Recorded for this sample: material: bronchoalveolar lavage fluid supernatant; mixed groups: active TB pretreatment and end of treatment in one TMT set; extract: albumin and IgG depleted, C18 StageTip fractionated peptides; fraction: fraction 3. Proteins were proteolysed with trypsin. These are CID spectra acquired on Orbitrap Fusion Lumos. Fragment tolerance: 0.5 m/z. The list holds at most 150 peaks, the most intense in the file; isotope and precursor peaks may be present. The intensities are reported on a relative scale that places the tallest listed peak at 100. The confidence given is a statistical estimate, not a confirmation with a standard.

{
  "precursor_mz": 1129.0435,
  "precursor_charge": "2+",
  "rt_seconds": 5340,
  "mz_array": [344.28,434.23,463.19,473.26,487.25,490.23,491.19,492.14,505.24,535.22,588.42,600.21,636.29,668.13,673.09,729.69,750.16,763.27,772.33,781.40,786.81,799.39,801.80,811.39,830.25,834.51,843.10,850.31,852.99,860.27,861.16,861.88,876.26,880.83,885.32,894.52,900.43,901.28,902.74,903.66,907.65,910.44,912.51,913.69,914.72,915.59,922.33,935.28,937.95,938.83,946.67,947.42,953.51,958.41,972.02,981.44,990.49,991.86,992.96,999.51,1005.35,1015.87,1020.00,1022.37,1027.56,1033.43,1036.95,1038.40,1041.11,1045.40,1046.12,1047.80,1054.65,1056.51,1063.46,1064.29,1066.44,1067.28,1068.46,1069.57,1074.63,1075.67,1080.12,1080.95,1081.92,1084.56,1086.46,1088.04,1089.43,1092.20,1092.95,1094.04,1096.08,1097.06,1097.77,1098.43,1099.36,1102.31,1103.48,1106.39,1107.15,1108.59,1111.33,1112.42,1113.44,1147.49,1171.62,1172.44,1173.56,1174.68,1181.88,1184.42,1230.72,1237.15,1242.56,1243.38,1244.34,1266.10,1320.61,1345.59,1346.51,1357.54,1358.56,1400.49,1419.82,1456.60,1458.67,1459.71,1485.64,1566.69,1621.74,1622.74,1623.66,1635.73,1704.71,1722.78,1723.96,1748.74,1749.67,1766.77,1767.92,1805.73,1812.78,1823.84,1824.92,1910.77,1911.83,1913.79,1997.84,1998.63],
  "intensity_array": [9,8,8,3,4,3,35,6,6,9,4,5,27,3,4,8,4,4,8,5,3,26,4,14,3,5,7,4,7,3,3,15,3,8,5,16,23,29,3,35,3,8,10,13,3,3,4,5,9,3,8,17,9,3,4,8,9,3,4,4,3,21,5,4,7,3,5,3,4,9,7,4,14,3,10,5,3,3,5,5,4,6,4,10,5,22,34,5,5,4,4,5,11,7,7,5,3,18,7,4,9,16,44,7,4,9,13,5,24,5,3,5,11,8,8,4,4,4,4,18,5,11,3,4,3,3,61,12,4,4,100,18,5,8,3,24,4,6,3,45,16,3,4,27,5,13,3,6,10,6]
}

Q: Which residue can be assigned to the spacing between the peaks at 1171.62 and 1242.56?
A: The observed gap, 70.94, agrees with the residue mass of alanine (A), 71.04.

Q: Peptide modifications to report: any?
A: Yes - a TMT 6/10/11-plex tag on the N-terminus.

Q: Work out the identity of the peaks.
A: 344.28 b1+, 434.23 y4+, 463.19 a2+, 473.26 b2-H2O+, 491.19 b2+, 492.14 b2+ M+1, 535.22 y5+, 588.42 b3+, 636.29 y6+, 772.33 b5+, 781.40 y7-H2O+, 799.39 y7+, 894.52 y8-H2O+, 900.43 b6+, 912.51 y8+, 1066.44 y10-H2O+, 1068.46 b8-H2O+, 1069.57 b8-NH3+, 1084.56 y10+, 1086.46 b8+, 1171.62 y11+, 1172.44 y11+ M+1, 1173.56 b9+, 1174.68 b9+ M+1, 1242.56 y12+, 1243.38 y12+ M+1, 1345.59 b11+, 1346.51 b11+ M+1, 1357.54 y13+, 1358.56 y13+ M+1, 1458.67 b12+, 1459.71 b12+ M+1, 1485.64 y14+, 1621.74 b13+, 1622.74 b13+ M+1, 1704.71 b14-H2O+, 1722.78 b14+, 1723.96 b14+ M+1, 1748.74 y17-H2O+, 1766.77 y17+, 1767.92 y17+ M+1, 1805.73 b15-H2O+, 1823.84 b15+, 1824.92 b15+ M+1, 1910.77 b16+, 1911.83 b16+ M+1, 1913.79 y18+, 1997.84 b17+

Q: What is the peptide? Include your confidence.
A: (+229.16)-NFPPSQDASGDLYTTSSQL
Match confidence: 0.99
Other contenders: nothing close